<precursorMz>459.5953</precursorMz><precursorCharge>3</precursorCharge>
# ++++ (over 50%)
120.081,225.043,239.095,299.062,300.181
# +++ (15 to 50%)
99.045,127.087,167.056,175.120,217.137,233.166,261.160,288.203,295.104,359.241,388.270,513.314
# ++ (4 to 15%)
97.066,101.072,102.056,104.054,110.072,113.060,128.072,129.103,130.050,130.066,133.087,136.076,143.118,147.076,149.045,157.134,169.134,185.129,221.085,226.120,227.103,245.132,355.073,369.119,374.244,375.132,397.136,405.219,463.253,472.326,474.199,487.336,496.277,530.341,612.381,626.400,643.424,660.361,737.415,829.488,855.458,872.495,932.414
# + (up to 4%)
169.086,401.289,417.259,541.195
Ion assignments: y1 +R at 175.120, y2 +I at 288.203, y3 +A at 359.241, y4 +K[Carbamyl] at 530.341, y7 +ENV at 872.495, b2 +FI at 261.160, b3 +I at 374.244, y4-NH3 at 513.314, y5-NH3 at 612.381, a2 at 233.166, int. MEN at 375.132, int. MENV at 474.199, imm(E) at 102.056, imm(M) at 104.054, imm(F) at 120.081
Best candidate: FIIMENVK[Carbamyl]AIR (prob. 90%)
Elemental formula: C62H105N17O16S
Mass error: -0.4 ppm
Explained intensity: 31%
Backbone bonds with an ion: 7 of 10
Source protein: Cytosine-specific methyltransferase (HWQ14_02120, A0A7H8UAQ8)
Position in protein: 116-126
Species: Enterobacter cloacae
Precursor neutral mass: 1375.764 Da

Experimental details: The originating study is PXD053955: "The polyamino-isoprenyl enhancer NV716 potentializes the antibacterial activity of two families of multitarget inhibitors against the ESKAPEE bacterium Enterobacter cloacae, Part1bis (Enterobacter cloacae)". Sample: Enterobacter cloacae. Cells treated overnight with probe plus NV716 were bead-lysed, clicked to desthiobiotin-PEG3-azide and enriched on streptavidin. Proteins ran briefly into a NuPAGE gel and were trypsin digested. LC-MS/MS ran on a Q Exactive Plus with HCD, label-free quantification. Sample conditions: strain: ATCC 23355; material: cell lysate; extract: streptavidin enrichment of click-labelled proteins. The digestion used trypsin. The experiment used Q Exactive Plus as its mass spectrometer. Charge deconvolution was applied to those fragments whose charge was readable.